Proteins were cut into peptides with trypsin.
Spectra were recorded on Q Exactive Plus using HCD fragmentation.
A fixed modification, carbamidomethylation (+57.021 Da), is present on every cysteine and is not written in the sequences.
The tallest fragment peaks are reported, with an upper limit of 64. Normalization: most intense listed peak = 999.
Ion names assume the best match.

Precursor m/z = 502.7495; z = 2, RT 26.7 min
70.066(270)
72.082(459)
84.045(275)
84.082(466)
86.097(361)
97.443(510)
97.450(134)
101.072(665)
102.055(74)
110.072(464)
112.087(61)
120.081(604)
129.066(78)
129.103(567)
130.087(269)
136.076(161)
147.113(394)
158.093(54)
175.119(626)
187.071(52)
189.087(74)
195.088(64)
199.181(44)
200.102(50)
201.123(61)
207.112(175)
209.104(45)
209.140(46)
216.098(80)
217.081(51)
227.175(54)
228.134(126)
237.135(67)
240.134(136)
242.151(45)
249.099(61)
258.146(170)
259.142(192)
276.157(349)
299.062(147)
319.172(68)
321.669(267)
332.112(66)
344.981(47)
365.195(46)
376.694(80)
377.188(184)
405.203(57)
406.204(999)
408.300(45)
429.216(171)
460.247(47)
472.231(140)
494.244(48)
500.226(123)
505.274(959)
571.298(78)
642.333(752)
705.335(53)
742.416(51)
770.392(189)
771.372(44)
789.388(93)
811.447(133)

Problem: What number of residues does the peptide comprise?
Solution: Its length is 9 residues.

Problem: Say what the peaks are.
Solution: 406.204 = y(4); 505.274 = y(5); 642.333 = y(6); 101.072 = immonium Q; 175.119 = y(1); 120.081 = immonium F; 110.072 = immonium H; 72.082 = immonium V; 84.045 = immonium Q-NH3; 321.669 = y(6) 2+; 770.392 = y(7); 377.188 = y(7)-NH3 2+; 207.112 = a(2); 429.216 = y(8) 2+; 472.231 = a(4); 500.226 = b(4); 216.098 = int(SQ); 376.694 = y(7)-H2O 2+; 319.172 = y(3); 237.135 = int(HV); 112.087 = immonium R-NH3; 158.093 = y(1)-NH3; 365.195 = int(QHV); 209.140 = int(HV-CO)

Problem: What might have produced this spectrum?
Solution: FSQHVSGSR - confident, 99%

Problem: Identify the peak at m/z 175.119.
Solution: m/z 175.119, ion y(1), the last residue (R), charge 1+.